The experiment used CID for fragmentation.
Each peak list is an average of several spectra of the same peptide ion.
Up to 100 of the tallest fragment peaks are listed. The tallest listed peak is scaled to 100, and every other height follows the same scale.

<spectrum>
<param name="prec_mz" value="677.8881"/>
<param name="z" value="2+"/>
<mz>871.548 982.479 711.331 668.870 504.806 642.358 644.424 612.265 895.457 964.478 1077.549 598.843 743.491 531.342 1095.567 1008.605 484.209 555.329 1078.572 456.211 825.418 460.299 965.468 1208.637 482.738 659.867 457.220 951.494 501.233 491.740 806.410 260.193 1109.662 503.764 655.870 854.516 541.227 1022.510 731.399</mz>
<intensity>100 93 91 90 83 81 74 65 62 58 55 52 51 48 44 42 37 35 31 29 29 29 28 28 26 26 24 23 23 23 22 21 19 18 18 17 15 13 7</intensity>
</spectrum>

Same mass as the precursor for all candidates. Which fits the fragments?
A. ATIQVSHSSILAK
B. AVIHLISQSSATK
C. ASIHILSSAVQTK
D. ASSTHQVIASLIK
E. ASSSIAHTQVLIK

Pick D, ASSTHQVIASLIK. b and y ions matched in the spectrum: 3 for A, 2 for B, 3 for C, 18 for D and 9 for E.

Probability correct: 0.99
Assigned peaks:
871.548 y8
982.479 b10
711.331 b7
668.870 precursor-H2O²⁺
504.806 y9²⁺
642.358 y12²⁺
644.424 y6
612.265 b6
895.457 b9
964.478 b10-H2O
1077.549 b11-H2O
598.843 y11²⁺
743.491 y7
531.342 y5
1095.567 b11
1008.605 y9
484.209 b5
555.329 y10²⁺
456.211 a5
965.468 b10-H2O iso1
1208.637 b12
482.738 b10-H2O²⁺
491.740 b10²⁺
806.410 b8-H2O
260.193 y2
854.516 y8-NH3